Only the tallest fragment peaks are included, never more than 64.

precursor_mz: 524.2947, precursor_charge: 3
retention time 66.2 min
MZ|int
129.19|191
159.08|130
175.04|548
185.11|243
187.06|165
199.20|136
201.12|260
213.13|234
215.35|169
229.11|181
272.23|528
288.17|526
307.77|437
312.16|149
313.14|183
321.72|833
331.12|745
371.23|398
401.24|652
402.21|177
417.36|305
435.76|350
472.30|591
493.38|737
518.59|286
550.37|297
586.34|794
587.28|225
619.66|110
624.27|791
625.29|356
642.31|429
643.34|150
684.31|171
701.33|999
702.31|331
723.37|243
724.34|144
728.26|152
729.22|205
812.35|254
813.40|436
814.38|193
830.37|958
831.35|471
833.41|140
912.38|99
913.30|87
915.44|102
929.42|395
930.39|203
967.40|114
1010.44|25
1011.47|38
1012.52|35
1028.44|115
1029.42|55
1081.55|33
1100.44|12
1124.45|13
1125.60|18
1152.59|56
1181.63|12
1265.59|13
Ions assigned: 288.17 is y2+ +LR; 401.24 is y3+ +L; 201.12 is y3++; 472.30 is y4+ +A; 586.34 is y5+ +N; 701.33 is y6+ +D; 830.37 is y7+ +E; 929.42 is y8+ +V; 1028.44 is y9+ +V; 331.12 is b2+ +[+43.0058]-MR; 272.23 is b4++ +VL; 321.72 is b5++ +V; 371.23 is b6++ +V; 435.76 is b7++ +E; 493.38 is b8++ +D; 550.37 is b9++ +N; 684.31 is y6-NH3+; 812.35 is y7-H2O+; 1010.44 is y9-H2O+; 1011.47 is y9-NH3+; 313.14 is b2-H2O+; 723.37 is b6-H2O+; 1081.55 is b9-H2O+; 1152.59 is b10-H2O+; 1265.59 is b11-H2O+; 175.04 is y1+ or b1+; 642.31 is b5+ or b11++; 518.59 is precursor-H2O+++; 587.28 is y5+ isotope; 702.31 is y6+ isotope; 724.34 is b6-H2O+ isotope; 831.35 is y7+ isotope; 930.39 is y8+ isotope; 1029.42 is y9+ isotope
Suggested sequence: [+43.0058]-MRVLVVEDNALLR (strong, 85%)
Chemical formula: C67H119N21O20S
Monoisotopic mass: 1569.8661 Da
Explained intensity: 70%
Observed mass: 1569.862 Da
Order not shown by the fragments: M1-R2, V3-L4, L12-R13

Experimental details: Digestion of the proteins employed trypsin. Fragmentation by HCD; spectra measured on Orbitrap Fusion. Fragment masses are of low resolution, good to about 0.5 m/z.